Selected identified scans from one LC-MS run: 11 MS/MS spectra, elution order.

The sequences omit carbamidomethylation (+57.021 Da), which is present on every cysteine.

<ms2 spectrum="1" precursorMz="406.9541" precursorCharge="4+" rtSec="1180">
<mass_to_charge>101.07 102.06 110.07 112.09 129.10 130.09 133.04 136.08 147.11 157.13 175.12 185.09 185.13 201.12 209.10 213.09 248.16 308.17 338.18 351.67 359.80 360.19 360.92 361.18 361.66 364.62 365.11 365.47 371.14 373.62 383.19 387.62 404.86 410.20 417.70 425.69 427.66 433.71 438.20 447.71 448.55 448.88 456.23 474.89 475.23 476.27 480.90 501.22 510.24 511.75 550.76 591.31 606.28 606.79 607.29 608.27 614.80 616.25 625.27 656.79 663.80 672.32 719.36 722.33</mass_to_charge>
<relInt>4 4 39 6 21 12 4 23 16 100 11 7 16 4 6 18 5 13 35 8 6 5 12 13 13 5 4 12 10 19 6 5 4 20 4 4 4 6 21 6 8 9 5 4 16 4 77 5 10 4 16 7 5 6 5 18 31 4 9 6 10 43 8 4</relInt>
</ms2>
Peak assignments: 147.11 -> y1 +K; 591.31 -> y4 +CQR; 719.36 -> y5 +Q; 360.19 -> y5++; 417.70 -> y6++ +D; 614.80 -> y9++ +TRH; 410.20 -> y9+++; 672.32 -> y10++ +D; 448.55 -> y10+++; 480.90 -> y11+++ +P; 360.92 -> y11++++; 185.13 -> b2 +AI; 129.10 -> y1-H2O; 130.09 -> y1-NH3; 351.67 -> y5-NH3++; 606.28 -> y9-NH3++; 663.80 -> y10-NH3++; 157.13 -> a2; 185.09 -> internal-PD-CO; 213.09 -> internal-PD; 510.24 -> internal-DTRH; 722.33 -> internal-PDTRHD; 101.07 -> imm Q; 110.07 -> imm H; 112.09 -> imm R-NH3; 133.04 -> imm C(cam); 361.18 -> y11++++ 13C; 448.88 -> y10+++ 13C
Candidate: AIPDTRHDQCQRK (prob. 0.99)
Mods: only the fixed ones | Precursor error: -1.6 ppm | Protein's organism: Homo sapiens | Observed mass: 1623.787 Da

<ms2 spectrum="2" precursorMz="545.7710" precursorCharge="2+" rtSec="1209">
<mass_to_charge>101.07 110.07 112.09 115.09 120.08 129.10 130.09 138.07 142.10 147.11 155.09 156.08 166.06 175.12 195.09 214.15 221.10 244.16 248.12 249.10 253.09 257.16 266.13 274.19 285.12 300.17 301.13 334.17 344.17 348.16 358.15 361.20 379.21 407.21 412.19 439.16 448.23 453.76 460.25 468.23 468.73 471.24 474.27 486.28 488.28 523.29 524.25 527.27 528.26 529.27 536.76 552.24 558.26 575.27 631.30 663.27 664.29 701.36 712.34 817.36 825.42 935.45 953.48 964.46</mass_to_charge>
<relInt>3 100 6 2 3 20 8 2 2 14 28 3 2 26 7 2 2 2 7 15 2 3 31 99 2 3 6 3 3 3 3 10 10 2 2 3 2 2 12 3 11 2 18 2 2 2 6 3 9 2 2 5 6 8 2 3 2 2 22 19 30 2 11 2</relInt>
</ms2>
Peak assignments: 175.12 -> y1 +R; 274.19 -> y2 +V; 460.25 -> y4 +AD; 575.27 -> y5 +D; 712.34 -> y6 +H; 825.42 -> y7 +I; 953.48 -> y8 +Q; 266.13 -> b2 +HQ; 379.21 -> b3 +I; 631.30 -> b5 +HD; 817.36 -> b7 +AD; 257.16 -> y2-NH3; 468.23 -> y8-H2O++; 468.73 -> y8-NH3++; 248.12 -> b2-H2O; 249.10 -> b2-NH3; 361.20 -> b3-H2O; 253.09 -> internal-HD; 439.16 -> internal-HDAD; 101.07 -> imm Q; 110.07 -> imm H; 112.09 -> imm R-NH3
Candidate: HQIHDADVR (prob. 0.99)
Mods: none | Precursor error: -3.8 ppm | Protein's organism: Homo sapiens | Observed mass: 1089.527 Da

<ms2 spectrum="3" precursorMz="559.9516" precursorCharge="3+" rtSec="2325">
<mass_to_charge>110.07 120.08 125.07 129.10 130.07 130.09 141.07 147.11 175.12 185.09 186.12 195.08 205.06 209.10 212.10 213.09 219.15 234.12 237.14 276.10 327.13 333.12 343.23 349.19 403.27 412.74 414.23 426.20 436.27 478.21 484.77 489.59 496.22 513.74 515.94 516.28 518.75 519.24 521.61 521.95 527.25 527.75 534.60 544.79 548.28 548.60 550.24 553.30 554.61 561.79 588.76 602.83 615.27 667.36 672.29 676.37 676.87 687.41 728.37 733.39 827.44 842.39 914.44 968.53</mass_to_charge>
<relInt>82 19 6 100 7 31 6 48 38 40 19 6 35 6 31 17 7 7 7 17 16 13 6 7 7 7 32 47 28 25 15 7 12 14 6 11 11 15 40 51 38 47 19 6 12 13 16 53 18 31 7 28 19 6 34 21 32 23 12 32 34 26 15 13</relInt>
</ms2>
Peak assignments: 147.11 -> y1 +K; 403.27 -> y4 +AGK; 687.41 -> y8; 412.74 -> y9++ +H; 968.53 -> y11 +SG; 484.77 -> y11++; 553.30 -> y12++ +H; 602.83 -> y13++ +V; 676.37 -> y14++ +F; 733.39 -> y15++ +N; 521.61 -> y16+++ +P; 213.09 -> b2 +DP; 327.13 -> b3 +N; 496.22 -> b9++; 588.76 -> b12++ +GGA; 129.10 -> y1-H2O; 130.09 -> y1-NH3; 667.36 -> y14-H2O++; 195.08 -> b2-H2O; 185.09 -> a2; 110.07 -> imm H; 120.08 -> imm F; 521.95 -> y16+++ 13C; 676.87 -> y14++ 13C
Candidate: DPNFVHSGHGGAVAGKK (prob. 0.99)
Mods: none | Precursor error: -3.2 ppm | Protein's organism: Homo sapiens | Observed mass: 1676.833 Da

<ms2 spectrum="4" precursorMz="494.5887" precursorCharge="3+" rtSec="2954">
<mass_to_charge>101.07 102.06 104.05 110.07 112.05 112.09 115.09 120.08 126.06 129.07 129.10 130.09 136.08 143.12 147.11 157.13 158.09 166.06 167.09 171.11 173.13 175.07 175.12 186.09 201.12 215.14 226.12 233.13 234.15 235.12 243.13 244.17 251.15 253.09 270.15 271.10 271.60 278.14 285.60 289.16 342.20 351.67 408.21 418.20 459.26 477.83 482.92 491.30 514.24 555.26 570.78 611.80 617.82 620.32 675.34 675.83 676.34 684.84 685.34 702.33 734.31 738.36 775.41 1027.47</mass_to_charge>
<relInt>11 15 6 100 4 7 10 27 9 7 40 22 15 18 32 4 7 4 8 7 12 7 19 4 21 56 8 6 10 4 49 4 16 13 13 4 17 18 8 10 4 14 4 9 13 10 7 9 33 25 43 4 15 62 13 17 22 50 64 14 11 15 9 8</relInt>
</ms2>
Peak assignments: 147.11 -> y1 +K; 234.15 -> y2 +S; 734.31 -> y6; 1027.47 -> y8 +HR; 514.24 -> y8++; 570.78 -> y9++ +L; 620.32 -> y10++ +V; 684.84 -> y11++ +E; 243.13 -> b2 +IE; 342.20 -> b3 +V; 129.10 -> y1-H2O; 130.09 -> y1-NH3; 611.80 -> y10-NH3++; 675.83 -> y11-H2O++; 215.14 -> a2; 251.15 -> internal-LH; 102.06 -> imm E; 110.07 -> imm H; 112.09 -> imm R-NH3; 676.34 -> y11-H2O++ 13C; 685.34 -> y11++ 13C
Candidate: IEVLHRPENCSK (prob. 0.99)
Mods: only the fixed ones | Precursor error: -0.9 ppm | Protein's organism: Homo sapiens | Observed mass: 1480.744 Da

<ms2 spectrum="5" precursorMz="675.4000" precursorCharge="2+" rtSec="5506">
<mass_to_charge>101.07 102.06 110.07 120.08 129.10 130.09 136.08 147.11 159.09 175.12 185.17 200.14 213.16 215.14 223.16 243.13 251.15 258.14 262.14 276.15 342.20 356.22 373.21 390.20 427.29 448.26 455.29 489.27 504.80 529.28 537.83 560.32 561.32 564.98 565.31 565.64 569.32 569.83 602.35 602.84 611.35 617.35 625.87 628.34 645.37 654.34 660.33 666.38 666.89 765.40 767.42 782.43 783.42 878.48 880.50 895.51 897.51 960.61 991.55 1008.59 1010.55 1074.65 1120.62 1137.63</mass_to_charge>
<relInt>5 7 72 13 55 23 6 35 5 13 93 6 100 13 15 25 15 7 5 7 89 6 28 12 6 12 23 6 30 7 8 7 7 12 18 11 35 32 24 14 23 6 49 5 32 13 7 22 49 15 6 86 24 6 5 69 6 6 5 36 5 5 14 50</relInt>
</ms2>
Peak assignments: 147.11 -> y1 +K; 276.15 -> y2 +E; 390.20 -> y3 +N; 489.27 -> y4 +V; 645.37 -> y5 +R; 782.43 -> y6 +H; 895.51 -> y7 +L; 448.26 -> y7++; 1008.59 -> y8 +I; 504.80 -> y8++; 1137.63 -> y9 +E; 569.32 -> y9++; 625.87 -> y10++ +L; 213.16 -> b2 +VL; 342.20 -> b3 +E; 455.29 -> b4 +I; 960.61 -> b8; 1074.65 -> b9 +N; 537.83 -> b9++; 602.35 -> b10++ +E; 129.10 -> y1-H2O; 130.09 -> y1-NH3; 258.14 -> y2-H2O; 628.34 -> y5-NH3; 765.40 -> y6-NH3; 878.48 -> y7-NH3; 1120.62 -> y9-NH3; 560.32 -> y9-H2O++; 617.35 -> y10-NH3++; 185.17 -> a2; 427.29 -> a4; 666.89 -> precursor-NH3++; 215.14 -> internal-LE-CO; 223.16 -> internal-LH-CO; 243.13 -> internal-LE; 251.15 -> internal-LH; 356.22 -> internal-LEI; 102.06 -> imm E; 110.07 -> imm H
Candidate: VLEILHRVNEK (prob. 0.99)
Mods: none | Precursor error: +2.0 ppm | Protein's organism: Homo sapiens | Observed mass: 1348.785 Da

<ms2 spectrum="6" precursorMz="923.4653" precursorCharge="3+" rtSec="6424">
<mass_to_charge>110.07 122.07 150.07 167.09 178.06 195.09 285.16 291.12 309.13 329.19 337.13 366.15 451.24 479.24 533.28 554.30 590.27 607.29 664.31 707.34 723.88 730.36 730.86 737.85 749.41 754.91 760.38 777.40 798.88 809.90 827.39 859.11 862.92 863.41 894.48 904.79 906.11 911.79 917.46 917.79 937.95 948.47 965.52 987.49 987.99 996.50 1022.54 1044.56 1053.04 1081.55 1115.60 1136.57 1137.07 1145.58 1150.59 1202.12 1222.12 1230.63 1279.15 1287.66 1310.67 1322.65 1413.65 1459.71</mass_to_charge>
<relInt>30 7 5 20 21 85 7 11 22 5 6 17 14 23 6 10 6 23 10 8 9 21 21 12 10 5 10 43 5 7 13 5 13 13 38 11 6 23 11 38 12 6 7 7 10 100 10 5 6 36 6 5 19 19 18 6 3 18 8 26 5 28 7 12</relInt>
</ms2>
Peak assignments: 329.19 -> y3 +GPR; 554.30 -> y6 +GPA; 894.48 -> y10; 965.52 -> y11 +A; 1022.54 -> y12 +G; 1150.59 -> y13 +Q; 1322.65 -> y15 +GD; 1459.71 -> y16 +H; 730.36 -> y16++; 798.88 -> y17++ +H; 827.39 -> y18++ +G; 862.92 -> y19++ +A; 996.50 -> y22++ +PGI; 1053.04 -> y23++ +L; 1081.55 -> y24++ +G; 1145.58 -> y25++ +Q; 1202.12 -> y26++ +L; 1230.63 -> y27++ +G; 1287.66 -> y28++ +N; 195.09 -> b2 +GH; 309.13 -> b3 +N; 366.15 -> b4 +G; 479.24 -> b5 +L; 607.29 -> b6 +Q; 664.31 -> b7 +G; 777.40 -> b8 +L; 1044.56 -> b11 +PGI; 1115.60 -> b12 +A; 723.88 -> b15++ +GHH; 809.90 -> b17++ +GD; 937.95 -> b20++ +QGA; 987.49 -> y22-H2O++; 987.99 -> y22-NH3++; 1137.07 -> y25-NH3++; 1222.12 -> y27-NH3++; 1279.15 -> y28-NH3++; 291.12 -> b3-H2O; 590.27 -> b6-NH3; 760.38 -> b8-NH3; 167.09 -> a2; 451.24 -> a5; 749.41 -> a8; 917.46 -> precursor-H2O+++; 917.79 -> precursor-NH3+++; 285.16 -> internal-NGL; 533.28 -> internal-PGIAGH; 110.07 -> imm H; 730.86 -> y16++ 13C
Candidate: GHNGLQGLPGIAGHHGDQGAPGSVGPAGPR (prob. 0.99)
Mods: none | Precursor error: +3.2 ppm | Protein's organism: Homo sapiens | Observed mass: 2767.374 Da

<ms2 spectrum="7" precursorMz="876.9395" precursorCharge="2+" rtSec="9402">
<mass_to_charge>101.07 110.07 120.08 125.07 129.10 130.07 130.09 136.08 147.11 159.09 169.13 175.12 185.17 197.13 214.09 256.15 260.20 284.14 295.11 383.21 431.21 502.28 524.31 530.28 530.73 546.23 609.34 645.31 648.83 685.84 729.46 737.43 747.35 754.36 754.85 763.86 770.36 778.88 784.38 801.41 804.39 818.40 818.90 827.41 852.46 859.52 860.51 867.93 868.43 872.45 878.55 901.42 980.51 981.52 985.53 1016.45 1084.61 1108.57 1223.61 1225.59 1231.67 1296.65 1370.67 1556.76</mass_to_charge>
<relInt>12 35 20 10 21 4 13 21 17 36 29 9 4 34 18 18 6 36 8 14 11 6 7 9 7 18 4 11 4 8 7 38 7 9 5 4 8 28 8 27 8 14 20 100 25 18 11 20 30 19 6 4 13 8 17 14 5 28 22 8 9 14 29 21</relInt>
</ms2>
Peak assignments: 147.11 -> y1 +K; 260.20 -> y2 +L; 524.31 -> y4 +TY; 737.43 -> y6 +GR; 852.46 -> y7 +N[Deamidated]; 980.51 -> y8 +Q; 1108.57 -> y9 +Q; 1223.61 -> y10 +D; 1370.67 -> y11 +F; 685.84 -> y11++; 1556.76 -> y12 +W; 778.88 -> y12++; 827.41 -> y13++ +P; 197.13 -> b2 +VP; 383.21 -> b3 +W; 530.28 -> b4 +F; 645.31 -> b5 +D; 901.42 -> b7 +QQ; 1016.45 -> b8 +N[Deamidated]; 747.35 -> b12++; 129.10 -> y1-H2O; 130.09 -> y1-NH3; 770.36 -> y12-NH3++; 818.40 -> y13-H2O++; 818.90 -> y13-NH3++; 169.13 -> a2; 502.28 -> a4; 867.93 -> precursor-H2O++; 868.43 -> precursor-NH3++; 256.15 -> internal-PW-CO; 284.14 -> internal-PW; 101.07 -> imm Q; 120.08 -> imm F; 136.08 -> imm Y; 159.09 -> imm W
Candidate: VPWFDQQN[Deamidated]GRTYLK (prob. 0.99)
Mods: deamidation on N8 | Precursor error: +0.8 ppm | Protein's organism: Homo sapiens | Observed mass: 1751.864 Da

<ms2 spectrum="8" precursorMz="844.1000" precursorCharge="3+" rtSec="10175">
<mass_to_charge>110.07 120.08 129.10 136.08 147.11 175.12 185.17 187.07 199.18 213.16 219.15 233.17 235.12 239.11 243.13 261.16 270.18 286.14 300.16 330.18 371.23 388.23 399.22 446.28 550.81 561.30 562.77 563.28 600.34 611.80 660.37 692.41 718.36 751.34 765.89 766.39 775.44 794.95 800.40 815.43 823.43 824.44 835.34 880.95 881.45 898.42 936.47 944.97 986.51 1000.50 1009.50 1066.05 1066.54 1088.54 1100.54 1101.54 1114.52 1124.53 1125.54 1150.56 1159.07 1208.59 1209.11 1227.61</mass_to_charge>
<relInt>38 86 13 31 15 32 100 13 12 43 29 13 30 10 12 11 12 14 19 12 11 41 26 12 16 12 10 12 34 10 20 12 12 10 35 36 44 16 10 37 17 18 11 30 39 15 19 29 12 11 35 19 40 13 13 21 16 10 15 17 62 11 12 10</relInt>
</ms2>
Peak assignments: 175.12 -> y1 +R; 775.44 -> y6; 388.23 -> y6++; 550.81 -> y9++ +PLD; 600.34 -> y10++ +V; 765.89 -> y13++ +SED; 815.43 -> y14++ +V; 880.95 -> y15++ +M; 944.97 -> y16++ +Q; 1009.50 -> y17++ +E; 1066.05 -> y18++ +L; 1159.07 -> y20++ +GE; 213.16 -> b2 +IV; 270.18 -> b3 +G; 399.22 -> b4 +E; 936.47 -> y16-NH3++; 1150.56 -> y20-NH3++; 185.17 -> a2; 371.23 -> a4; 187.07 -> internal-GE; 243.13 -> internal-EL; 286.14 -> internal-VGE; 300.16 -> internal-GEL; 110.07 -> imm H; 766.39 -> y13++ 13C; 881.45 -> y15++ 13C; 1066.54 -> y18++ 13C
Candidate: IVGELEQMVSEDVPLDHRVHAR selected as M+1 (prob. 0.90)
Mods: none | Protein's organism: Homo sapiens | Observed mass: 2529.278 Da (M+1 peak)

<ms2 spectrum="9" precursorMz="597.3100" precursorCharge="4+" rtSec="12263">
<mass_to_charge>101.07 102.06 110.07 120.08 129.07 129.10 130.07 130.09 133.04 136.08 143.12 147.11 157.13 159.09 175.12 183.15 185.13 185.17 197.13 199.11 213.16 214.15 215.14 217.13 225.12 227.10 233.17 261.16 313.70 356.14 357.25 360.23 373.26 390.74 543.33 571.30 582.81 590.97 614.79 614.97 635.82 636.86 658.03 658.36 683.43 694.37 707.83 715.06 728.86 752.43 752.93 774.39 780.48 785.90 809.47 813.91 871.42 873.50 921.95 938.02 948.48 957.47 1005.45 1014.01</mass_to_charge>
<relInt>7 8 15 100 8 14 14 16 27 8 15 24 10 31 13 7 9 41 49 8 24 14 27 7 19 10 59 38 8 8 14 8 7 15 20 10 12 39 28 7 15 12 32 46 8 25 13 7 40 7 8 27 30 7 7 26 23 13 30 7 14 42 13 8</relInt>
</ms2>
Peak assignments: 175.12 -> y1 +R; 373.26 -> y3 +VV; 571.30 -> y9++; 635.82 -> y10++ +E; 728.86 -> y11++ +W; 813.91 -> y13++ +GL; 871.42 -> y14++ +D; 921.95 -> y15++ +T; 614.97 -> y15+++; 957.47 -> y16++ +A; 1014.01 -> y17++ +L; 261.16 -> b2 +FL; 360.23 -> b3 +V; 590.97 -> b15+++; 233.17 -> a2; 157.13 -> internal-LA-CO; 185.13 -> internal-LA; 185.17 -> internal-LV-CO; 213.16 -> internal-LV; 101.07 -> imm Q; 102.06 -> imm E; 110.07 -> imm H; 120.08 -> imm F; 159.09 -> imm W
Candidate: FLVLATDGLWETMHRQDVVR (prob. 0.90)
Mods: none | Precursor error: -6.5 ppm | Protein's organism: Homo sapiens | Observed mass: 2385.211 Da

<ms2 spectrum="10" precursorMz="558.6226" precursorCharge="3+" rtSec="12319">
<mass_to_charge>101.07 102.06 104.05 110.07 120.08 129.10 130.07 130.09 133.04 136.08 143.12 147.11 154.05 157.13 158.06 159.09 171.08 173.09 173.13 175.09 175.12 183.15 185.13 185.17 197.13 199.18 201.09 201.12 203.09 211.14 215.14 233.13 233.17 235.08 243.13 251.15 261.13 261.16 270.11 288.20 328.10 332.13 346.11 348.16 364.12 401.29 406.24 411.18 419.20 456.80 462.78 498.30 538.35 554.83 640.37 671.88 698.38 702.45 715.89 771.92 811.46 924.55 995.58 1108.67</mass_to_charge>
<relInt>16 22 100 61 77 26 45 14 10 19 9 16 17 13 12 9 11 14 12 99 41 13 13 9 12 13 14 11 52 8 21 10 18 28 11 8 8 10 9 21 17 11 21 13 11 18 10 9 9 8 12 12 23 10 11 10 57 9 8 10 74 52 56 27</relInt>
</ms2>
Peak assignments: 175.12 -> y1 +R; 288.20 -> y2 +L; 401.29 -> y3 +I; 538.35 -> y4 +H; 698.38 -> y5 +C; 811.46 -> y6 +L; 406.24 -> y6++; 924.55 -> y7 +I; 462.78 -> y7++; 995.58 -> y8 +A; 498.30 -> y8++; 1108.67 -> y9 +L; 554.83 -> y9++; 671.88 -> y11++ +SM[Oxidation]; 771.92 -> y13++ +AE; 203.09 -> b2 +MA; 332.13 -> b3 +E; 175.09 -> a2; 157.13 -> internal-LA-CO; 173.09 -> internal-AE-CO; 185.13 -> internal-LA; 201.09 -> internal-AE; 233.13 -> internal-M[Oxidation]L-CO; 235.08 -> internal-SM[Oxidation]; 251.15 -> internal-HI; 261.13 -> internal-M[Oxidation]L; 346.11 -> internal-ESM[Oxidation]-H2O; 348.16 -> internal-SM[Oxidation]L; 364.12 -> internal-ESM[Oxidation]; 411.18 -> internal-LCH; 419.20 -> internal-SM[Oxidation]LA; 102.06 -> imm E; 104.05 -> imm M; 110.07 -> imm H; 133.04 -> imm C(cam)
Candidate: MAESM[Oxidation]LAILCHILR (prob. 0.99)
Mods: oxidation on M5 | Precursor error: -0.2 ppm | Protein's organism: Homo sapiens | Observed mass: 1672.846 Da

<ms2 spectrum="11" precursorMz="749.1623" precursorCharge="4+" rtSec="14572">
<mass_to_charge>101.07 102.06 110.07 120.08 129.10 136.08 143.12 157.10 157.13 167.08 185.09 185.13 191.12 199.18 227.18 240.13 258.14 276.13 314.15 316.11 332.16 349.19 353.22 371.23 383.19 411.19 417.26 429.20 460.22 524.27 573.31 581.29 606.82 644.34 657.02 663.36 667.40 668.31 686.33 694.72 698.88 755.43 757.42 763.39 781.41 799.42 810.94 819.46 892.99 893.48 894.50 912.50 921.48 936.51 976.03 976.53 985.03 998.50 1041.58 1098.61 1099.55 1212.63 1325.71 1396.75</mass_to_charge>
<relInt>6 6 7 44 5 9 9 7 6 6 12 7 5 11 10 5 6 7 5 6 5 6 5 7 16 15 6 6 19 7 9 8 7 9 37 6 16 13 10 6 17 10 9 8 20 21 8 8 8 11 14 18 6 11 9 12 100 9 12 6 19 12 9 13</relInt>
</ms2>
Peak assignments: 417.26 -> y3 +NRK; 667.40 -> y5 +HI; 998.50 -> y8 +SED; 1099.55 -> y9 +T; 1212.63 -> y10 +L; 606.82 -> y10++; 1325.71 -> y11 +L; 663.36 -> y11++; 1396.75 -> y12 +A; 698.88 -> y12++; 755.43 -> y13++ +I; 819.46 -> y14++ +Q; 892.99 -> y15++ +F; 936.51 -> y16++ +S; 985.03 -> y17++ +P; 657.02 -> y17+++; 1041.58 -> y18++ +L; 694.72 -> y18+++; 316.11 -> b3 +EEG; 429.20 -> b4 +I; 686.33 -> b7 +LGS; 799.42 -> b8 +I; 912.50 -> b9 +L; 129.10 -> y1-H2O; 810.94 -> y14-NH3++; 976.03 -> y17-H2O++; 411.19 -> b4-H2O; 524.27 -> b5-H2O; 581.29 -> b6-H2O; 781.41 -> b8-H2O; 894.50 -> b9-H2O; 102.06 -> a1; 157.10 -> internal-PS-CO; 157.13 -> internal-IA-CO; 167.08 -> internal-PS-H2O; 185.09 -> internal-PS; 185.13 -> internal-IA; 199.18 -> internal-IL-CO; 227.18 -> internal-IL; 240.13 -> internal-LGS-H2O; 258.14 -> internal-LGS; 276.13 -> internal-FQ; 314.15 -> internal-PSF-H2O; 332.16 -> internal-PSF; 371.23 -> internal-ILGS; 460.22 -> internal-PSFQ; 573.31 -> internal-PSFQI; 644.34 -> internal-PSFQIA; 101.07 -> imm Q; 110.07 -> imm H; 120.08 -> imm F; 893.48 -> y15++ 13C; 976.53 -> y17-H2O++ 13C
Candidate: EEGILGSILLPSFQIALLTSEDHINRK (prob. 0.99)
Mods: none | Precursor error: -1.1 ppm | Protein's organism: Homo sapiens | Observed mass: 2992.620 Da

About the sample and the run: The sample was sourced from Homo sapiens. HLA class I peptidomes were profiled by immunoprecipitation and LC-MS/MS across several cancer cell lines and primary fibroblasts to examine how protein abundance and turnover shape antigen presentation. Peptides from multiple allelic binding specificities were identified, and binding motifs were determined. Sample conditions: material: cells; extract: HLA class I bound peptides (immunoprecipitation); fraction: SCX fraction 3. For these spectra the fragmentation method was HCD.